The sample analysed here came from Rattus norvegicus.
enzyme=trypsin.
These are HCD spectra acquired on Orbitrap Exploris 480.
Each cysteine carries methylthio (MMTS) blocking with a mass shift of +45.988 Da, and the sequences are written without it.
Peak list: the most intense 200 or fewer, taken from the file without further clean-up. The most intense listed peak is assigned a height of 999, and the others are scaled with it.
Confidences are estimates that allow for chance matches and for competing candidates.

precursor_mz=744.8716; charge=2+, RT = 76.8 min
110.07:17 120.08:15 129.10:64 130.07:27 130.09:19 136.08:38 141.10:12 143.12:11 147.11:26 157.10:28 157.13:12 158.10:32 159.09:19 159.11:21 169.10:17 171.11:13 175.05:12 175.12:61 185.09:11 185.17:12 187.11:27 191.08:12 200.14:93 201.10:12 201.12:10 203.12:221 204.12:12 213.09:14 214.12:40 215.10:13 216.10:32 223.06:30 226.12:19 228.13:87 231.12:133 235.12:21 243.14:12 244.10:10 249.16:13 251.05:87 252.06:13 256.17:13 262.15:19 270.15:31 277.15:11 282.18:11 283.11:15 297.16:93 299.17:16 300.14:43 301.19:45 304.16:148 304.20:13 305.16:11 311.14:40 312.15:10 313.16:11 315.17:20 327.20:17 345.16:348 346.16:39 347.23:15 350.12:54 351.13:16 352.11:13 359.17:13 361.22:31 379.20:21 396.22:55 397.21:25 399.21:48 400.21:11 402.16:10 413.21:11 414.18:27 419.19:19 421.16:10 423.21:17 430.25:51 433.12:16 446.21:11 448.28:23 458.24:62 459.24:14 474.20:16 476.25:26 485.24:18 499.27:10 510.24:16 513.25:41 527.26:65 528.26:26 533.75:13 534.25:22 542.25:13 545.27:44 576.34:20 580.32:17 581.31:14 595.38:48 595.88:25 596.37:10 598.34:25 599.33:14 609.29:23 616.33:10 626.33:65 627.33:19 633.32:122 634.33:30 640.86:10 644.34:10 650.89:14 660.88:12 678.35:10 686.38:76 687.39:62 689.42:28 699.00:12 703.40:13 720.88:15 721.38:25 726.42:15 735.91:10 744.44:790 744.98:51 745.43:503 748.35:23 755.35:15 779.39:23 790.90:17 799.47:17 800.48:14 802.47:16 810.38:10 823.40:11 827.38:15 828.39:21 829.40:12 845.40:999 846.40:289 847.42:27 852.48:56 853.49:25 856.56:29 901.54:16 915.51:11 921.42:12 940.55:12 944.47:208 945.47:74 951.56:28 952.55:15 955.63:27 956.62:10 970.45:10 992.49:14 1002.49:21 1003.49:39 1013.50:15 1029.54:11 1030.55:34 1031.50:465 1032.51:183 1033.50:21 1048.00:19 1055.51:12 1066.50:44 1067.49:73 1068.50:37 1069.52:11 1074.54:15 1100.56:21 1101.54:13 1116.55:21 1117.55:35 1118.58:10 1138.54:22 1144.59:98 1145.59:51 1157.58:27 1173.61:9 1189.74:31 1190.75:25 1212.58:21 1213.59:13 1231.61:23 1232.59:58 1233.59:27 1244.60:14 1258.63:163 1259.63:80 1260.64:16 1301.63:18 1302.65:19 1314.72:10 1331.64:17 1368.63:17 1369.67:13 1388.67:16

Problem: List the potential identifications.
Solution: MVNLSVPDTIDER
Reliability: 99%
Next best: none in contention

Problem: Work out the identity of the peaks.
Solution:
- y1, 175.12
- y2, 304.16
- y3, 419.19
- y5, 633.32
- y6, 748.35
- y7, 845.40
- y7²⁺, 423.21
- y8, 944.47
- y9, 1031.50
- y10, 1144.59
- y11, 1258.63
- b2, 231.12
- b3, 345.16
- b4, 458.24
- b5, 545.27
- b6, 644.34
- y3-NH3, 402.16
- y9-H2O, 1013.50
- b5-H2O, 527.26
- b6-H2O, 626.33
- a2, 203.12
- a4, 430.25
- int(SV-CO), 159.11
- int(SV-H2O), 169.10
- int(PD-CO), 185.09
- int(SV), 187.11
- int(NL-CO), 200.14
- int(LS), 201.12
- int(PD), 213.09
- int(VN), 214.12
- int(NL), 228.13
- int(NLS-H2O), 297.16
- int(VPD), 312.15
- int(NLS), 315.17
- int(PDTID), 542.25
- a2 iso1, 204.12
- y2 iso1, 305.16
- b3 iso1, 346.16
- b6-H2O iso1, 627.33
- y5 iso1, 634.33
- y7 iso1, 846.40
- y8 iso1, 945.47
- y9 iso1, 1032.51
- y9 iso2, 1033.50
- y10 iso1, 1145.59
- y11 iso1, 1259.63
- y11 iso2, 1260.64

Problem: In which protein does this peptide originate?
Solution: Lymphocyte cytosolic protein 1 (Lcp1, A0A8I6G984), residues 258 to 270 (other genes whose proteins hold it: 1).

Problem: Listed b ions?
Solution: b2, b3, b4, b5 and b6.